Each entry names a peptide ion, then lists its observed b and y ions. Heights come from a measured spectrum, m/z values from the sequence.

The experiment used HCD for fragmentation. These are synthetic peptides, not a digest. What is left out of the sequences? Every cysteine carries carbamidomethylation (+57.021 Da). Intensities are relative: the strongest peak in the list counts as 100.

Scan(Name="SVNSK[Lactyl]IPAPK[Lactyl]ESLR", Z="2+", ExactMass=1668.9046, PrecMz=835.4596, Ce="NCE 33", masses=np.array([175.119, 187.108, 288.203, 301.151, 375.235, 388.183, 485.272, 504.278, 541.814, 588.299, 685.388, 701.383, 704.394, 801.446, 869.473, 872.484, 969.536, 1082.620, 1282.737, 1369.769, 1483.812]), heights=np.array([5, 3, 1, 5, 3, 3, 1, 1, 1, 4, 1, 1, 1, 8, 1, 2, 100, 16, 3, 2, 1]), ion=["y1", "b2", "y2", "b3", "y3", "b4", "y8(2+)", "y4", "y9(2+)", "b5", "y11(2+)", "b6", "y5", "y6", "b8", "y7", "y8", "y9", "y10", "y11", "y12"])

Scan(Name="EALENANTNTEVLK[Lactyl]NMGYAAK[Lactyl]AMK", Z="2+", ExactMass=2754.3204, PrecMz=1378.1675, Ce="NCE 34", masses=np.array([147.113, 201.087, 278.153, 314.171, 349.190, 549.307, 557.257, 620.344, 628.294, 691.381, 854.444, 911.466, 957.427, 1042.506, 1156.549, 1356.665, 1469.749, 1568.818, 1697.860, 1798.908]), heights=np.array([22, 46, 20, 21, 58, 81, 11, 63, 17, 72, 33, 100, 11, 52, 100, 76, 65, 29, 12, 13]), ion=["y1", "b2", "y2", "b3", "y3", "y4", "b5", "y5", "b6", "y6", "y7", "y8", "b9", "y9", "y10", "y11", "y12", "y13", "y14", "y15"])

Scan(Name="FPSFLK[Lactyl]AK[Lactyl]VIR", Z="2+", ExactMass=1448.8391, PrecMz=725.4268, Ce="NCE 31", masses=np.array([175.119, 245.128, 288.203, 332.160, 387.271, 429.774, 479.229, 486.316, 559.850, 587.388, 592.313, 651.893, 658.425, 792.429, 858.541, 863.466, 971.625, 1118.693, 1162.651, 1205.725, 1302.778]), heights=np.array([58, 32, 20, 58, 18, 3, 8, 14, 4, 22, 6, 66, 100, 5, 96, 2, 63, 35, 1, 80, 12]), ion=["y1", "b2", "y2", "b3", "y3", "y6(2+)", "b4", "y7(2+)", "y8(2+)", "y4", "b5", "y10(2+)", "y5", "b6", "y6", "b7", "y7", "y8", "b9", "y9", "y10"])

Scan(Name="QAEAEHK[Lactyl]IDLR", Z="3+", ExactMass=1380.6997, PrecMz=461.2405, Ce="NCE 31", masses=np.array([175.119, 200.103, 288.203, 358.719, 403.230, 427.248, 490.246, 491.769, 516.314, 527.288, 529.225, 591.809, 604.301, 627.328, 666.284, 716.430, 853.489]), heights=np.array([44, 2, 100, 2, 25, 21, 2, 5, 23, 25, 1, 10, 2, 9, 8, 19, 7]), ion=["y1", "b2", "y2", "y5(2+)", "y3", "y6(2+)", "b8(2+)", "y7(2+)", "y4", "y8(2+)", "b5", "y9(2+)", "b10(2+)", "y10(2+)", "b6", "y5", "y6"])

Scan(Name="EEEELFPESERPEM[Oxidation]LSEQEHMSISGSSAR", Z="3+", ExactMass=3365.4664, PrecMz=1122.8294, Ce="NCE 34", masses=np.array([175.119, 259.092, 388.135, 517.178, 564.274, 630.262, 677.358, 764.390, 895.430, 1295.579, 1490.177, 1505.665]), heights=np.array([40, 100, 29, 53, 21, 21, 27, 44, 17, 63, 17, 16]), ion=["y1", "b2", "b3", "b4", "y6", "b5", "y7", "y8", "y9", "y23(2+)", "y26(2+)", "y14"])

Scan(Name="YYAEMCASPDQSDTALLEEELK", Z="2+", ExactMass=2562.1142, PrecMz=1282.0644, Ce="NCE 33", masses=np.array([147.113, 260.197, 327.134, 398.171, 518.282, 527.214, 647.325, 760.409, 873.493, 944.530, 1587.775]), heights=np.array([25, 39, 100, 60, 34, 58, 38, 53, 41, 31, 42]), ion=["y1", "y2", "b2", "b3", "y4", "b4", "y5", "y6", "y7", "y8", "y14"])

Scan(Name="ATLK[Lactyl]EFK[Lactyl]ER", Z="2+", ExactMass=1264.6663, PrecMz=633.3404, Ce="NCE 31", masses=np.array([173.092, 175.119, 286.176, 304.162, 308.171, 326.177, 486.292, 490.756, 504.278, 547.298, 597.822, 615.335, 651.346, 780.389, 980.505, 1093.589]), heights=np.array([22, 25, 2, 11, 1, 1, 3, 19, 15, 10, 3, 10, 40, 100, 61, 18]), ion=["b2", "y1", "b3", "y2", "b5(2+)", "y4(2+)", "b4", "y6(2+)", "y3", "y7(2+)", "y8(2+)", "b5", "y4", "y5", "y6", "y7"])